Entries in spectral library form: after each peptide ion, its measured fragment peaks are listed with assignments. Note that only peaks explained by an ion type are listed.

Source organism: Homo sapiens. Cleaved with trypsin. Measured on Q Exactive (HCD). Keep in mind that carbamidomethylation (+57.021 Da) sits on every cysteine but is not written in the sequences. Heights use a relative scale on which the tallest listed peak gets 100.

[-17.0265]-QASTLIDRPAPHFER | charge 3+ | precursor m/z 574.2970
-----
  [101.071] 14 [Q immonium]
  [102.055] 22 [E immonium]
  [110.071] 56 [H immonium]
  [112.087] 10 [R-NH3 immonium]
  [120.081] 100 [F immonium]
  [155.081] 27 [a2+]
  [175.118] 62 [y1+]
  [183.076] 21 [b2+]
  [270.107] 10 [b3+]
  [343.169] 9 [y5++]
  [353.144] 48 [b4-H2O+]
  [371.154] 15 [b4+]
  [451.227] 15 [y3+]
  [466.229] 9 [b5-H2O+]
  [505.269] 14 [y8++]
  [588.281] 12 [y4+]
  [619.326] 21 [y10++]
  [685.332] 12 [y5+]
  [853.427] 11 [y7+]
-----
Conf.: secure

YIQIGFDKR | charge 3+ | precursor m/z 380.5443
-----
  [101.071] 6 [Q immonium]
  [112.087] 3 [R-NH3 immonium]
  [120.081] 60 [F immonium]
  [136.075] 100 [Y immonium]
  [143.118] 3 [internal-IG-CO]
  [158.092] 4 [y1-NH3+]
  [171.112] 3 [internal-IG]
  [175.118] 26 [y1+]
  [214.154] 11 [internal-IQ-CO]
  [242.149] 10 [internal-IQ]
  [249.159] 32 [a2+]
  [277.153] 3 [b2+]
  [283.158] 4 [y4++]
  [303.213] 39 [y2+]
  [311.668] 13 [y5++]
  [320.123] 2 [internal-GFD]
  [368.212] 2 [y6++]
  [418.238] 6 [y3+]
  [423.234] 12 [y7-H2O++]
  [423.727] 27 [y7-NH3++]
  [432.237] 2 [y7++]
  [488.781] 4 [y8++]
  [622.330] 28 [y5+]
  [735.414] 11 [y6+]
-----
Conf.: secure